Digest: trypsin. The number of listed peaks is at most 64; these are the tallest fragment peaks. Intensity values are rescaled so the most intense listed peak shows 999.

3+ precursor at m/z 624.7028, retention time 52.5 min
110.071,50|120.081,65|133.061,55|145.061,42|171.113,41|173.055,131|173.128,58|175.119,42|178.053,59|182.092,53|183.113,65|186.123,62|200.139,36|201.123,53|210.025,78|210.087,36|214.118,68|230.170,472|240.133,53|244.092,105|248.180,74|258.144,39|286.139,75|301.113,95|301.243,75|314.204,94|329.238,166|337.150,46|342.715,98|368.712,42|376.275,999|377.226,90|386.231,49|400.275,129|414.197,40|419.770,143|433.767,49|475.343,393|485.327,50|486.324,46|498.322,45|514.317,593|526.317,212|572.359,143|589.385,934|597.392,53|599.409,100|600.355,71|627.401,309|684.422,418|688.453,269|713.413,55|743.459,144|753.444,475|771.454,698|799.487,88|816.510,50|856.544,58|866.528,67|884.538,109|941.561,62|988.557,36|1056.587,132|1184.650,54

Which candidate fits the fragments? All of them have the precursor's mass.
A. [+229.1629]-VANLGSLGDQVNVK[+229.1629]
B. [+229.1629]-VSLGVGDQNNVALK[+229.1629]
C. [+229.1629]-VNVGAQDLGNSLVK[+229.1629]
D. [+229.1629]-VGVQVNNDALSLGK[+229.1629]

Answer: A
The b and y ions that match come to 16 for A, 2 for B, 3 for C and 3 for D.

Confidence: 0.99
Ion assignments:
145.061: int(GS)
171.113: int(LG)
173.055: int(GD)
173.128: int(SL-CO)
183.113: int(SL-H2O)
186.123: int(VN-CO)
201.123: int(SL)
214.118: int(VN)
230.170: cleaved tag
240.133: int(LGS-H2O)
244.092: int(DQ)
258.144: int(LGS)
286.139: int(LGD)
301.113: int(GDQ)
301.243: a1
329.238: b1
376.275: y1
400.275: b2
414.197: int(LGDQ)
475.343: y2
486.324: a3
514.317: b3
572.359: y3-NH3
589.385: y3
599.409: a4
627.401: b4
684.422: b5
688.453: y4
743.459: a6
753.444: b6-H2O
771.454: b6
799.487: y5-NH3
816.510: y5
856.544: a7
866.528: b7-H2O
884.538: b7
941.561: b8
988.557: y7
1056.587: b9
1184.650: b10